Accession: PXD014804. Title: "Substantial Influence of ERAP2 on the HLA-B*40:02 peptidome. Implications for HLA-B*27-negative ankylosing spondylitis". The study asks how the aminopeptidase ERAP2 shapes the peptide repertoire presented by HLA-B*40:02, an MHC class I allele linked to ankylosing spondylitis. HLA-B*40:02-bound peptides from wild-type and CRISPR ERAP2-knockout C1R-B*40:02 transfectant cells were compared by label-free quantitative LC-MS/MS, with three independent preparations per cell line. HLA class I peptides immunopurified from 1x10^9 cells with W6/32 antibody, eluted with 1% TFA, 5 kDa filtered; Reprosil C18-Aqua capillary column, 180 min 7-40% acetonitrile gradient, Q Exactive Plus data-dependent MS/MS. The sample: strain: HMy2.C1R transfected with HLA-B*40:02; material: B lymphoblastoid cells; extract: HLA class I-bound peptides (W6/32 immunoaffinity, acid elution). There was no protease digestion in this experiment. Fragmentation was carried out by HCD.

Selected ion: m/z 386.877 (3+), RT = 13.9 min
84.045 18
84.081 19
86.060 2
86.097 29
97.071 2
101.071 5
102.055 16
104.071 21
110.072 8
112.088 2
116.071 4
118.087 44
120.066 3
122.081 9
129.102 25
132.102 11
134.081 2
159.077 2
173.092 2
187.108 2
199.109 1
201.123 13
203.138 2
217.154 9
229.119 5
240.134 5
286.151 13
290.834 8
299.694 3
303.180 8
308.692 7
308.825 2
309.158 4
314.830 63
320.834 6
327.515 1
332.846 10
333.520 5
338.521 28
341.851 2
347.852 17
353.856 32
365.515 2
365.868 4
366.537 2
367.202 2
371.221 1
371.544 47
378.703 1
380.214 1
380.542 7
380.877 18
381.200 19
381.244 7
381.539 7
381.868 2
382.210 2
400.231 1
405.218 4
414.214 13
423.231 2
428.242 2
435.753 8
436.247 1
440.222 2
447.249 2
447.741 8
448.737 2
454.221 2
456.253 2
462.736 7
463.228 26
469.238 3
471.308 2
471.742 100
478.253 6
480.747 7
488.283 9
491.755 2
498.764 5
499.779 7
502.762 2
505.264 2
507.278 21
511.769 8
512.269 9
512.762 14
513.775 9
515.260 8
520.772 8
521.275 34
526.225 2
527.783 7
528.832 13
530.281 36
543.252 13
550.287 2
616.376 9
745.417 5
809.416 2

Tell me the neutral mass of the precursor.
1157.609 Da, which is the difference m/z − 1.00728 multiplied by 3.

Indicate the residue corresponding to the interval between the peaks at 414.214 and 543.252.
The difference is 129.038, which corresponds to glutamate (E), residue mass 129.043.

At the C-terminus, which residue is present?
Valine, V.

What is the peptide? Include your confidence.
#1 REQEKRDVV | very likely

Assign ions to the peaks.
{"84.045": "imm E-H2O", "84.081": "imm K-NH3", "101.071": "imm Q", "102.055": "imm E", "112.088": "imm R-NH3", "118.087": "y1", "217.154": "y2", "286.151": "b2", "308.692": "y5++", "380.877": "precursor-H2O+++", "381.200": "precursor-NH3+++", "400.231": "int. KRD", "405.218": "b6-H2O++", "414.214": "b3", "428.242": "y7-H2O++", "462.736": "b7-H2O++", "463.228": "b7-NH3++", "471.742": "b7++", "488.283": "y4", "512.269": "b8-H2O++", "512.762": "b8-NH3++", "515.260": "a4", "521.275": "b8++", "526.225": "b4-NH3", "543.252": "b4", "616.376": "y5", "745.417": "y6"}

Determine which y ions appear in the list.
y1, y2, y4, y5 and y6.

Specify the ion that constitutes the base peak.
The peak at m/z 471.742 comes from b7++, that is, the first 7 residues (REQEKRD), charge 2+.

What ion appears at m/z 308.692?
Peak at m/z 308.692, assigned y5++: the last 5 residues (KRDVV), charge 2+.

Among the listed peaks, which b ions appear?
b2, b3, b4, b7 and b8.